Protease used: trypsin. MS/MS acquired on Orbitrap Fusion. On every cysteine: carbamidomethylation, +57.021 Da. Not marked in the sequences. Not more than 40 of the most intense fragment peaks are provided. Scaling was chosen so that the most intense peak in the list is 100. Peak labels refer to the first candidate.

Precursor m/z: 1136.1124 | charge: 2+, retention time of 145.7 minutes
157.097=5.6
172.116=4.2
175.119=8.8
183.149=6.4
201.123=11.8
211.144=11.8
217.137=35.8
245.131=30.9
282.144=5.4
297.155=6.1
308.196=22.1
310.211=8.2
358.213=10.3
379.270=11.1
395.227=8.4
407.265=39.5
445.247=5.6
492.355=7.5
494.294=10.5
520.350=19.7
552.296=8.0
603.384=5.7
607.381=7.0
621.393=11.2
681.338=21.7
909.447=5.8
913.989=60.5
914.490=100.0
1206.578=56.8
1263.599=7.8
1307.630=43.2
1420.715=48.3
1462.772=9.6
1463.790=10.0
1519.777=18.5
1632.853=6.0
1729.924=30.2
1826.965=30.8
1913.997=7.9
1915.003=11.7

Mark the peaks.
175.119 [y1]; 183.149 [internal-PL-CO]; 201.123 [internal-IS]; 211.144 [internal-PL]; 217.137 [a2]; 245.131 [b2]; 282.144 [internal-SPP]; 308.196 [internal-PPL]; 310.211 [internal-PLV]; 358.213 [b3]; 395.227 [internal-ISPP]; 407.265 [internal-PPLV]; 445.247 [b4]; 520.350 [internal-PPLVI]; 552.296 [y4]; 621.393 [internal-PPLVIT]; 681.338 [y5]; 909.447 [y7]; 913.989 [y16++]; 914.490 [y16++ isotope]; 1206.578 [y10]; 1307.630 [y11]; 1420.715 [y12]; 1519.777 [y13]; 1632.853 [y14]; 1729.924 [y15]; 1826.965 [y16]; 1913.997 [y17]; 1915.003 [y17 isotope]

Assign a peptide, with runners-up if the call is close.
MIISPPLVITPAEIDEMFVR
Assignment confidence: almost certain